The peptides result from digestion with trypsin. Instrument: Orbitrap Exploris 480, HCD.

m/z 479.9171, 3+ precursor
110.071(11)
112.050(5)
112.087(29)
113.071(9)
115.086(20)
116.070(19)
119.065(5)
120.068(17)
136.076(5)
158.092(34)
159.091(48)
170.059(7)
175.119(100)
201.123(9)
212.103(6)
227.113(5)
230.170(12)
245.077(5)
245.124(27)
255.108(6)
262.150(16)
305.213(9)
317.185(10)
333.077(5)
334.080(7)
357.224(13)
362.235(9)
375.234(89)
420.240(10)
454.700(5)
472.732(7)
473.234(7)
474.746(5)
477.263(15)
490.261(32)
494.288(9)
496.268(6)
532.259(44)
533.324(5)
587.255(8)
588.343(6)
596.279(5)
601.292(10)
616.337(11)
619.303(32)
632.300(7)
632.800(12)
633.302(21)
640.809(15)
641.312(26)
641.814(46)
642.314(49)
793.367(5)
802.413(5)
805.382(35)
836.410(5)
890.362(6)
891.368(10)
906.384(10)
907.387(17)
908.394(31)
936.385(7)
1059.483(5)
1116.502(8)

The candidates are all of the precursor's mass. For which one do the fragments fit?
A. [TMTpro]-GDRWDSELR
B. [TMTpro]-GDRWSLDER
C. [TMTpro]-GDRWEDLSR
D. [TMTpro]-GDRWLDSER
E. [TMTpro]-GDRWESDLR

C

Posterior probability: 0.99
Fragment matches:
175.119	y1
375.234	y3
159.091	W immonium
532.259	b6++
805.382	y6
158.092	y1-NH3
619.303	y5
490.261	y4
112.087	R-NH3 immonium
245.124	y2-NH3
262.150	y2
477.263	b2
357.224	y3-H2O
616.337	b3-NH3
601.292	y5-H2O
317.185	b3++
201.123	int(LS)
305.213	whole tag
362.235	b1
587.255	int(DRWE)
473.234	y4-NH3
472.732	y7-NH3++
1059.483	y8-NH3
474.746	b5++
802.413	b4-NH3
245.077	int(ED)